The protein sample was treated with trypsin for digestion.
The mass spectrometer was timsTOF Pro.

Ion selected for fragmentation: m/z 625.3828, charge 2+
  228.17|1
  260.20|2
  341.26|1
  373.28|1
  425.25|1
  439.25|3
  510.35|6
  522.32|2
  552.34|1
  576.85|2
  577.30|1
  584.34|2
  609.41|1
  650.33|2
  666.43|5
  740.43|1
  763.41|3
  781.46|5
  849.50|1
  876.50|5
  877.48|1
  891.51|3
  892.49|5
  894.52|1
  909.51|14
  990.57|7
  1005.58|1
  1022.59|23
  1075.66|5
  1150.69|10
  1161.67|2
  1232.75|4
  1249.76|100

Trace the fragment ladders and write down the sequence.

A neutral mass of 1248.751 Da follows from the precursor at m/z 625.3828 with charge 2+.

Reading the y ions from the C-terminus, with water plus a proton (19.018) as the start:
y2 260.20: +241.18 = a gap that fits K + L/I (order open)
y3 373.28: +113.08 = L/I
y4 510.35: +137.07 = H
y5 609.41: +99.06 = V
y6 666.43: +57.02 = G
y7 781.46: +115.03 = D
y8 909.51: +128.05 = Q
y9 1022.59: +113.08 = L/I
y10 1150.69: +128.10 = K
Subtracting the last y ion from MH+: 99.07 = V

b series, N-terminal end first, starting from the mass of a proton (1.007):
b2 228.17: +227.16 = a gap that fits K + V (order open)
b3 341.26: +113.09 = L/I
b5 584.34: +243.08 = a gap that fits D + Q, or E + N (order open)
b(n) 740.43: +156.09 = a gap that fits R, or G + V (order open)
b(n) 877.48: +137.05 = H
b(n) 990.57: +113.09 = L/I
From the end of the b ladder to the whole peptide (MH+, less water): 241.18 = a gap that fits K + L/I (order open)

Putting the steps together: VKLQDGVHL[241.18]. This is not a full sequence. I and L are not distinguished.

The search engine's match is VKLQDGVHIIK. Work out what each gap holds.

The gap of 241.18 is IK, calculated 241.179.
Its calculated mass is 1248.755 Da, and the precursor gives 1248.751.

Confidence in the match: 0.99
Fragment annotation: 228.17 b(2) | 260.20 y(2) | 341.26 b(3) | 373.28 y(3) | 439.25 b(8)^2 | 510.35 y(4) | 552.34 b(10)^2 | 584.34 b(5) | 609.41 y(5) | 666.43 y(6) | 740.43 b(7) | 781.46 y(7) | 877.48 b(8) | 891.51 y(8)-H2O | 892.49 y(8)-NH3 | 909.51 y(8) | 990.57 b(9) | 1005.58 y(9)-NH3 | 1022.59 y(9) | 1150.69 y(10) | 1249.76 p